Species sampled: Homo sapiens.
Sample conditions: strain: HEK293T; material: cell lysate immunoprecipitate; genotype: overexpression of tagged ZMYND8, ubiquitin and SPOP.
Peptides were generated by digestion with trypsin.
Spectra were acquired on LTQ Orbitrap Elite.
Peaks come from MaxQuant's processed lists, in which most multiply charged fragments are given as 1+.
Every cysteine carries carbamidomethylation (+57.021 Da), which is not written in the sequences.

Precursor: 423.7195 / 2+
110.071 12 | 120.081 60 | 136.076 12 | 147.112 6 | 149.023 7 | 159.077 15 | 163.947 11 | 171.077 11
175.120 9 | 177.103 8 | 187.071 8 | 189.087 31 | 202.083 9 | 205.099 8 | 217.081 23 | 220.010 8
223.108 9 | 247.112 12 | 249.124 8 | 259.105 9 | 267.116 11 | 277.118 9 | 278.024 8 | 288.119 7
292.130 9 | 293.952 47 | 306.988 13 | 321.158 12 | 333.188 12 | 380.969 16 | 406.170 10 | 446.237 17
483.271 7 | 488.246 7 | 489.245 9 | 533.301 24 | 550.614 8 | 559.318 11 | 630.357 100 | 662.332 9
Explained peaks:
mz,ion
175.120,y1+ +R
446.237,y4+ +EAA
559.318,y5+ +L
630.357,y6+ +A
217.081,b2+ +SE
288.119,b3+ +A
189.087,a2+
Ranking: {"SEALEAAR": "probable, 95%"}
Modified residues: none
Chemical formula: C34H59N11O14
Matched intensity: 32%
Bonds covered: 4 of 7
Termini: one end was not made by the enzyme
Order not shown by the fragments: S1-E2, E5-A7